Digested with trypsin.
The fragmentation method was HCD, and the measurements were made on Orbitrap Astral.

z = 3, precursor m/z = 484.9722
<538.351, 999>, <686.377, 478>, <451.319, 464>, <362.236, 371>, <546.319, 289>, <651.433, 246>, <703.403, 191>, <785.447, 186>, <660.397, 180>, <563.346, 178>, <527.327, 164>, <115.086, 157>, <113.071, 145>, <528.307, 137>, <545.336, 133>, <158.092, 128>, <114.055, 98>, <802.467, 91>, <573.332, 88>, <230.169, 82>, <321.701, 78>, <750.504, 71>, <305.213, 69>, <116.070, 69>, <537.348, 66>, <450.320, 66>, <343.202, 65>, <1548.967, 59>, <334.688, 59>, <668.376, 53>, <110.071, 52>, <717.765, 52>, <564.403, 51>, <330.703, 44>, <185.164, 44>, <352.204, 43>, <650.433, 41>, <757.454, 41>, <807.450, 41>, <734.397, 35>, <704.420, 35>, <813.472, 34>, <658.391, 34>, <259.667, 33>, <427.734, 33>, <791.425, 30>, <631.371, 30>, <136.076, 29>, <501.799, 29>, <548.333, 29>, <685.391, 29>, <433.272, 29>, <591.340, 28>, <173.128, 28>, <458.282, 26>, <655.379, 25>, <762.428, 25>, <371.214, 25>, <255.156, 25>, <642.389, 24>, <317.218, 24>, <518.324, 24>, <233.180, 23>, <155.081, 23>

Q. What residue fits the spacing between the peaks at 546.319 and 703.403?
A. Observed 157.084, residue mass 157.085, matched to arginine (R) with citrullination.

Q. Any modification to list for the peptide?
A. Yes (a TMTpro tag on the N-terminus, citrullination on R4 and a TMTpro tag on K8).

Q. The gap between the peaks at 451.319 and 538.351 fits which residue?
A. A difference of 87.032 is observed; it matches serine (S), residue mass 87.032.

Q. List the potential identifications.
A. [TMTpro]-GPSR[Deamidated]VISK[TMTpro]
Reliability: fairly high

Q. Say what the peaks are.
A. 451.319 = y1+; 538.351 = y2+; 651.433 = y3+; 750.504 = y4+; 362.236 = b1+; 546.319 = b3+; 703.403 = b4+; 352.204 = b4++; 802.467 = b5+; 458.282 = b6++; 501.799 = b7++; 317.218 = y3-H2O++; 528.307 = b3-H2O+; 685.391 = b4-H2O+; 686.377 = b4-NH3+; 343.202 = b4-H2O++; 785.447 = b5-NH3+; 518.324 = a3+; 305.213 = cleaved tag